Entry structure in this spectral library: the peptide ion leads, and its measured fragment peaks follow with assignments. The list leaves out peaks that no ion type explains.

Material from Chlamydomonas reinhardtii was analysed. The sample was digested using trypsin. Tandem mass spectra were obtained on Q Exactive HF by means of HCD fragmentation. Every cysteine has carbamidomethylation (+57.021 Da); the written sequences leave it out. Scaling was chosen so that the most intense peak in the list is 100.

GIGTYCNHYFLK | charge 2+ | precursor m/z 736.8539
(110.072,42) "Imm-H"
(120.081,9) "Imm-F"
(129.102,60) "y1-H2O+"
(130.086,26) "y1-NH3+"
(131.081,8) "internal-GT-CO"
(136.076,29) "Imm-Y"
(143.118,100) "a2+"
(147.113,42) "y1+"
(159.076,6) "internal-GT"
(171.113,25) "b2+"
(228.134,8) "b3+"
(260.196,15) "y2+"
(301.129,6) "internal-HY"
(311.171,6) "b4-H2O+"
(407.266,14) "y3+"
(570.324,10) "y4+"
(572.765,6) "y8++"
(707.386,8) "y5+"
(981.464,14) "y7+"
(1144.514,9) "y8+"
(1302.602,10) "y10+"
Match confidence: 99%